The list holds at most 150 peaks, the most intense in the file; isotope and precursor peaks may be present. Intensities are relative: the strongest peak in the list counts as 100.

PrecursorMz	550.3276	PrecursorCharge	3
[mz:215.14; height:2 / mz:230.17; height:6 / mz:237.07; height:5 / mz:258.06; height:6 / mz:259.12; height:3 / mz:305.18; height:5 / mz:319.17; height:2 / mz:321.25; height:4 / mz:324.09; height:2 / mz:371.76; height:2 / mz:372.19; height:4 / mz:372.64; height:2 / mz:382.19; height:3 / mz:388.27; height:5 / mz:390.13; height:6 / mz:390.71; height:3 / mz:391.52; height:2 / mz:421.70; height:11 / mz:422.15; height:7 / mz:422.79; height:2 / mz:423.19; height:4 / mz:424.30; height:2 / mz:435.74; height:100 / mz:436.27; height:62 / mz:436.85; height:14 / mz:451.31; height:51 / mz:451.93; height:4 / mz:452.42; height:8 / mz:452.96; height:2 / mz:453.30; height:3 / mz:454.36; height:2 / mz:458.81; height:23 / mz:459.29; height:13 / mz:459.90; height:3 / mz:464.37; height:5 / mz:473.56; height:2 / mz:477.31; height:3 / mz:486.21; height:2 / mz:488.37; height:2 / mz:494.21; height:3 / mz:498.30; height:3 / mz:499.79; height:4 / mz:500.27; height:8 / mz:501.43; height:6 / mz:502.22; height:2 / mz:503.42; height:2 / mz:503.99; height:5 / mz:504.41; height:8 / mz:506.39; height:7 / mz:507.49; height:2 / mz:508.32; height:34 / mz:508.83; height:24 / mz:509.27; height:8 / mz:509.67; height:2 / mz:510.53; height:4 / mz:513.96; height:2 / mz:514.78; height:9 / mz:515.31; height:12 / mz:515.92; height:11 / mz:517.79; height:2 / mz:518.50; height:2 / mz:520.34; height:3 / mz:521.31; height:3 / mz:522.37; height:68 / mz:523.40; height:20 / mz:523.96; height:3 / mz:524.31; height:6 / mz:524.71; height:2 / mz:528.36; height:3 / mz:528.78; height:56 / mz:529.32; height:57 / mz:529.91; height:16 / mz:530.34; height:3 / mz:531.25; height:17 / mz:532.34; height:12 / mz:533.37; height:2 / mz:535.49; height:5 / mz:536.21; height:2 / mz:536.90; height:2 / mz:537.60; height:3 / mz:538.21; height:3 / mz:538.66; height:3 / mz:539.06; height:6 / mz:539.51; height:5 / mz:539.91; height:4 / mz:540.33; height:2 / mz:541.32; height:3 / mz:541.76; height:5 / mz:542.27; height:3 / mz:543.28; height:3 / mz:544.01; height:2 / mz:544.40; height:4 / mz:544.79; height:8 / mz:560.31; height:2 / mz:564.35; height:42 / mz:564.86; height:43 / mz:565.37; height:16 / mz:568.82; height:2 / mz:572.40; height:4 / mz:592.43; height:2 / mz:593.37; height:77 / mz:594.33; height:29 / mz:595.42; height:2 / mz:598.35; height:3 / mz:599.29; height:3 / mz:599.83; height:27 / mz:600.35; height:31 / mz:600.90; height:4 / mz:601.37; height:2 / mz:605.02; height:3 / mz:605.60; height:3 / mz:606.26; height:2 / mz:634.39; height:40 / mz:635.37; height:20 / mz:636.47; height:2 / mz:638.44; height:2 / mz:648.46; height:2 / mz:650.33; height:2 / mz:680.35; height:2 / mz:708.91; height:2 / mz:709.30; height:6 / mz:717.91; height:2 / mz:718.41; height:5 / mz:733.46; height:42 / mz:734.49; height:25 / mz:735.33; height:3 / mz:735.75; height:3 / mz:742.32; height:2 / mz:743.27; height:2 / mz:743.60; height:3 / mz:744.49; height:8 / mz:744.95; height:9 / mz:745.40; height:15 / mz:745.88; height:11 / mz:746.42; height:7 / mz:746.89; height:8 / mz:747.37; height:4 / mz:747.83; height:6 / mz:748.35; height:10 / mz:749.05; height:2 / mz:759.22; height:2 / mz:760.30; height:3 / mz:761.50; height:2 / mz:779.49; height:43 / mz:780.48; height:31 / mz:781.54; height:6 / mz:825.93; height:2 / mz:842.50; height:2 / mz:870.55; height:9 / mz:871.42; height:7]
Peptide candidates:
* (tmtpro)-SLEVHWAAK(tmtpro), probability 98%
PTMs: a TMTpro tag on the N-terminus and a TMTpro tag on K9
Elemental formula: C64[13C]14H123N15[15N]4O19
Monoisotopic mass: 1647.9594 Da
Error: +1.0 ppm
Bond coverage: 6 of 8
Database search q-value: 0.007
Taxon: Streptomyces formicae
Labelled peaks:
- b5++, 435.74
- y1, 451.31
- y5++, 458.81
- y6++, 508.32
- y2, 522.37
- y2 isotope, 523.40
- b6++, 528.78
- b7++, 564.35
- y3, 593.37
- y3 isotope, 594.33
- b8++, 599.83
- b3, 634.39
- b3 isotope, 635.37
- b4, 733.46
- b4 isotope, 734.49
- y4, 779.49
- b5, 870.55

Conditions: The sample comes from Streptomyces formicae. Sample details: material: whole-cell biomass; medium: SFM agar; time: 5 days growth. The digesting enzyme was trypsin. Setup: Orbitrap Eclipse, CID. Fragment masses are of low resolution, good to about 0.5 m/z.